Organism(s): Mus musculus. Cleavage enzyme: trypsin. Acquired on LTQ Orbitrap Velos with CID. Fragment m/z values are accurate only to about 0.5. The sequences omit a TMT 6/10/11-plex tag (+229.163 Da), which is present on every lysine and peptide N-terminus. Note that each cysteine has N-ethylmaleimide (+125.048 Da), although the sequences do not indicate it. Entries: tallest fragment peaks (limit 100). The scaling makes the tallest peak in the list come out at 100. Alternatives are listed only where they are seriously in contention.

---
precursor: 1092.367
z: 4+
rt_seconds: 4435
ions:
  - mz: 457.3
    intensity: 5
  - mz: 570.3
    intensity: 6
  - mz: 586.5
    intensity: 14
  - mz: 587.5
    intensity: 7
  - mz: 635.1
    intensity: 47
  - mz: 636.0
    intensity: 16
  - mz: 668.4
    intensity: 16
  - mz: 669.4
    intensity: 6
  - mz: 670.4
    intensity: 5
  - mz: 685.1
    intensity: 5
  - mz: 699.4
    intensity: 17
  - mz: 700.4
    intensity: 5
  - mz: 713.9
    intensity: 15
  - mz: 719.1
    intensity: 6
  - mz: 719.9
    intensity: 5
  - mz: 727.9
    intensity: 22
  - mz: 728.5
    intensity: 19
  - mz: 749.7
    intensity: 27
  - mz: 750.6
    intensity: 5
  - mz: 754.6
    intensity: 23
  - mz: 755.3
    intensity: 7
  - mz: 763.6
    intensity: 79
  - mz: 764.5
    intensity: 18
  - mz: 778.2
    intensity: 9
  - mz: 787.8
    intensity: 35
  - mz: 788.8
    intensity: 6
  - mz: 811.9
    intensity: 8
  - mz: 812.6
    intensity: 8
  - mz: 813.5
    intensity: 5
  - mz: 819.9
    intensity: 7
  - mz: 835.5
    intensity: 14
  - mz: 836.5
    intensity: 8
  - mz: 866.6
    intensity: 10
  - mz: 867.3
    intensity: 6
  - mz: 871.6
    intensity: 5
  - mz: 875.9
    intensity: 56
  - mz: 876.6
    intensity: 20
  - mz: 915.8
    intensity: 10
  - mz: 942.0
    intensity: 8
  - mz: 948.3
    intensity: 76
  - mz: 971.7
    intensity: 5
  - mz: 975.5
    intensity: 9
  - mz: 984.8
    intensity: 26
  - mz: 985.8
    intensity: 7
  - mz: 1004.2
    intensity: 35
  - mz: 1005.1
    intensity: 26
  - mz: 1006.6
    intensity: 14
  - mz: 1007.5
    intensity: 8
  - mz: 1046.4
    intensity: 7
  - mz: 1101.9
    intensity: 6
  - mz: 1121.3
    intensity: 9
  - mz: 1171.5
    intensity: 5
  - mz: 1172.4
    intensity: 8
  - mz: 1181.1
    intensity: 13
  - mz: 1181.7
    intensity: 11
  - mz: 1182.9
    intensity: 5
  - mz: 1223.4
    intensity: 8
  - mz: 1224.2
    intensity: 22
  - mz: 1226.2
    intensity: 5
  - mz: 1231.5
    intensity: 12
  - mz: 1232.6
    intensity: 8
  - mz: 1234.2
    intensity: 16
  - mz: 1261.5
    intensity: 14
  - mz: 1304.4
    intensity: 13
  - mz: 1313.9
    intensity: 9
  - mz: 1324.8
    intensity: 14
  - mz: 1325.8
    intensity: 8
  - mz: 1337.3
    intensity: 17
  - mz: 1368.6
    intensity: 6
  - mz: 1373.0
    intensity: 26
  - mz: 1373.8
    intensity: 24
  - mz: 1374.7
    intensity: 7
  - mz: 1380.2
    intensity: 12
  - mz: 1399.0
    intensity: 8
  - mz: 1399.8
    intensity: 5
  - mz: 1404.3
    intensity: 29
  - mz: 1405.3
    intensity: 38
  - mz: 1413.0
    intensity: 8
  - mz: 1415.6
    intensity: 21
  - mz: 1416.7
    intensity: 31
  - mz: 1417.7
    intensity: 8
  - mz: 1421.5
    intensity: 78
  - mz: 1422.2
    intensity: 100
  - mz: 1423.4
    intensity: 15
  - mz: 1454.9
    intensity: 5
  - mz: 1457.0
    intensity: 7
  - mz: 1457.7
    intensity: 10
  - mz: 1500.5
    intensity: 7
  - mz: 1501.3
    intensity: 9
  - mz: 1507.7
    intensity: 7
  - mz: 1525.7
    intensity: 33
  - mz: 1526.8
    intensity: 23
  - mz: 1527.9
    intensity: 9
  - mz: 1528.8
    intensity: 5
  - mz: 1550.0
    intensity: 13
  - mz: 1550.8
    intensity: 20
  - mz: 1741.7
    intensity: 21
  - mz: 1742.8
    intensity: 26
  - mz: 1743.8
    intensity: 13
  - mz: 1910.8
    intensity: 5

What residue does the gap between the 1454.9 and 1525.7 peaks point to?
Spacing 70.8 -> alanine (A), residue mass 71.0.

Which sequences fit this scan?
QVEIPKDVSAPPPVSKPPAPTQPSPQPQIPCPAR (prob. 99%)

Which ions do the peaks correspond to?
{"b2": 457.3, "b7(2+)": 635.1, "y5": 668.4, "y5 13C": 669.4, "b4": 699.4, "b4 13C": 700.4, "b9(2+)": 727.9, "b10(2+)": 763.6, "y15(2+)": 871.6, "b19(3+)": 875.9, "y23(3+)": 915.8, "y24(3+)": 948.3, "y25(3+)": 971.7, "b22(3+)": 984.8, "y18(2+)": 1004.2, "y8": 1006.6, "y8 13C": 1007.5, "b16(2+)": 1181.1, "y30(3+)": 1223.4, "y20(2+)": 1226.2, "y10": 1231.5, "y10 13C": 1232.6, "b19-18(2+) or y32(3+)": 1304.4, "y33(3+)": 1337.3, "y23(2+)": 1373.0, "y12": 1415.6, "y24(2+)": 1421.5, "b9": 1454.9, "y25(2+)": 1457.0, "y26(2+)": 1500.5, "b10-18": 1507.7, "b10": 1525.7, "b10 13C": 1526.8, "y27(2+)": 1550.0, "y15": 1741.7, "y15 13C": 1742.8}

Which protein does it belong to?
Pyruvate dehydrogenase protein X component, mitochondrial (Pdhx, Q8BKZ9), residues 140 to 173.